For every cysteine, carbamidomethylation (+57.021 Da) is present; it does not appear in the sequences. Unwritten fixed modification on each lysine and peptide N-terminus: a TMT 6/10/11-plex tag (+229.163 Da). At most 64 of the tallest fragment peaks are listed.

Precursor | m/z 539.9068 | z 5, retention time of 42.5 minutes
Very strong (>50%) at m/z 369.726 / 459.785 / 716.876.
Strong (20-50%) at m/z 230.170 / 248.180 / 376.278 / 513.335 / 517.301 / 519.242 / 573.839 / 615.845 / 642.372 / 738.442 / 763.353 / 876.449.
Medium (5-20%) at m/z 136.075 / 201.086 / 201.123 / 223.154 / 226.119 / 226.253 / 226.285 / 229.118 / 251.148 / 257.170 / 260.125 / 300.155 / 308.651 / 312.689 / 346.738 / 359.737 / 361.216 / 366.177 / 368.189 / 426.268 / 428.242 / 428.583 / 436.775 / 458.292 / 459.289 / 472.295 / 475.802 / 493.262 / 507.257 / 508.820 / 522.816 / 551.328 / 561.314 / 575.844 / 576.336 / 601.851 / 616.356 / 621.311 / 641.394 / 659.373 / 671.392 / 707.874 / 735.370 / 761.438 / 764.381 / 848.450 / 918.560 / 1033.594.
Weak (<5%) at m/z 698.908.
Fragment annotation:
y1 +K	376.28
y2 +H	513.34
y2^2	257.17
y3 +Q	641.39
y4 +P	738.44
y4^2	369.73
y5^2 +L	426.27
y6^2 +V	475.80
y8^2 +AE	575.84
b1 +M	361.22
b2^2 +K	359.74
b4^2 +PG	436.78
b5^2 +A	472.30
b6^2 +T	522.82
b7^2 +G	551.33
b8^2 +E	615.85
b9^2 +S	659.37
b10^2 +D	716.88
y3-17^2	312.69
b10-18^2	707.87
internal PGA	226.12
internal DLA	300.16
tag ion	230.17
Sequences that fit:
1. MKPGATGESDLAEVLPQHK | 0.99
Formula: C110[13C]12H202N27[15N]3O35S | Theoretical neutral mass: 2694.4983 Da | Matched intensity: 40% | Backbone bonds with an ion: 16 of 18 | From protein: Acyl-CoA dehydrogenase family member 11 (ACAD11, Q709F0) | Position in protein: 1-19 | Neutral mass: 2694.498 Da | Stretches of unproven order: P3-G4, A12-E13

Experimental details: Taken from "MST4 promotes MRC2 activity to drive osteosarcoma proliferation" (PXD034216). Source species: Homo sapiens. Experimental condition: strain: SaOS-2; material: osteosarcoma cells; tmt mix: MST4 overexpression and empty vector control, three replicates each. Protein cleavage by trypsin. These are HCD spectra acquired on Orbitrap Fusion.